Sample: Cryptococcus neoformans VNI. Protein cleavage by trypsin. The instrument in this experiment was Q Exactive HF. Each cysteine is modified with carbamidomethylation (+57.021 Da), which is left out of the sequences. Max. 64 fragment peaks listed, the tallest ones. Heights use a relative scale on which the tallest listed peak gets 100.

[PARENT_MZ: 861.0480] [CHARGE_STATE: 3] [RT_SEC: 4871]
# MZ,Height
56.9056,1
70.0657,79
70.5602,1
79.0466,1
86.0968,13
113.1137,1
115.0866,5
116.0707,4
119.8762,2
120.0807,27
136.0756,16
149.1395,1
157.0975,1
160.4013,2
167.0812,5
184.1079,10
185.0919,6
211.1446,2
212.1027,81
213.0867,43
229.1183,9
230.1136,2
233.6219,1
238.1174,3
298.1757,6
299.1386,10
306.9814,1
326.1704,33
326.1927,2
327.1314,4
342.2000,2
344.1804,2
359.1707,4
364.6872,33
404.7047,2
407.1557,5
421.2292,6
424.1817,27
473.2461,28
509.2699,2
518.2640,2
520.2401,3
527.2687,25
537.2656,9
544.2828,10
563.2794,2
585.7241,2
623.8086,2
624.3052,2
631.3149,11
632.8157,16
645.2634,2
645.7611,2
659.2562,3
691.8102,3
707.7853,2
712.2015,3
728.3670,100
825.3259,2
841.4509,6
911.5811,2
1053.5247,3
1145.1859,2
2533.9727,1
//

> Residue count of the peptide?
Length: 22 residues.

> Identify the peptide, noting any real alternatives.
YYTEHMTEDFPNPDLPSAPNSR, probability 99%

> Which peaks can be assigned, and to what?
473.2461 y4
544.2828 y5
631.3149 y6
728.3670 y7
364.6872 y7²⁺
841.4509 y8
421.2292 y8²⁺
1053.5247 y10
527.2687 y10²⁺
632.8157 y12²⁺
327.1314 b2
825.3259 b6
585.7241 b9²⁺
659.2562 b10²⁺
707.7853 b11²⁺
359.1707 y3-NH3
518.2640 y10-H2O²⁺
623.8086 y12-H2O²⁺
624.3052 y12-NH3²⁺
299.1386 a2
157.0975 int PS-CO
167.0812 int PS-H2O
184.1079 int PN-CO
185.0919 int PS
211.1446 int LP
212.1027 int PN
213.0867 int PD
229.1183 int DL
298.1757 int LPS
326.1704 int PDL
424.1817 int PNPD
537.2656 int PNPDL
70.0657 imm P
86.0968 imm L/I
120.0807 imm F
136.0756 imm Y

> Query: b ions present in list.
b2, b6, b9, b10 and b11.

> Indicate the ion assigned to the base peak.
The m/z 728.3670 peak is y7, meaning the last 7 residues (PSAPNSR), charge 1+.

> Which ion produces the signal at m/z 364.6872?
The ion at m/z 364.6872 is y7²⁺, corresponding to the last 7 residues (PSAPNSR), charge 2+.